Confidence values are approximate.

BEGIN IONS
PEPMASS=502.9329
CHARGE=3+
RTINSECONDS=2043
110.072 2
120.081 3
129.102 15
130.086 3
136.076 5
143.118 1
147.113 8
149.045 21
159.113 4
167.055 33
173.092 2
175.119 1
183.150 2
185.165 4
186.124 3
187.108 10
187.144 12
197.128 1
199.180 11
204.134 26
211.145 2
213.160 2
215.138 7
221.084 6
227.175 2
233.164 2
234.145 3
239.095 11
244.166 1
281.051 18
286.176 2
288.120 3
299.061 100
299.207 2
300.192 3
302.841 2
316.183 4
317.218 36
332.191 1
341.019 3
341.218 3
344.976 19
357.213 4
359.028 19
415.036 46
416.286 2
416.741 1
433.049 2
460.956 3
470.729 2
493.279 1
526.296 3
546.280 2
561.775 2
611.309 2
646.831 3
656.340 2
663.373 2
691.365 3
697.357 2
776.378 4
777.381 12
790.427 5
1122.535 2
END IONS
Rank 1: LTAVEGSMKENISK
Reliability: fairly high
Elemental formula: C63H111N17O23S
Theoretical neutral mass: 1505.7759 Da
Mass error: +0.6 ppm
Taxon: Mus musculus
Precursor neutral mass: 1505.777 Da
Marked peaks: 129.102 -> y1-H2O+, 130.086 -> y1-NH3+, 147.113 -> y1+, 187.144 -> a2+, 197.128 -> b2-H2O+, 215.138 -> b2+, 234.145 -> y2+, 286.176 -> b3+, 561.775 -> y10++, 611.309 -> y11++, 646.831 -> y12++, 697.357 -> y13++, 1122.535 -> y10+

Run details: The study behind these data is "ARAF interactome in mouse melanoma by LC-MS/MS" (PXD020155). The sample originates from Mus musculus. The study asks which proteins bind ARAF in NRAS-mutated mouse melanoma cells. Endogenous ARAF was immunoprecipitated from ARAF-only cells (BRAF and CRAF double knockout, 5 replicates) and from control cells with shRNA knockdown of ARAF (4 replicates). The immune complexes were compared by label-free quantitative LC-MS/MS. Sample details: strain: NRAS-mutated mouse melanoma cells; material: cultured melanoma cells; medium: HAM F-12 with 10% fetal bovine serum; extract: anti-ARAF immunoprecipitation, on-bead tryptic digest. The enzyme used for digestion was trypsin. Mass spectrometer Q Exactive HF-X, fragmentation HCD.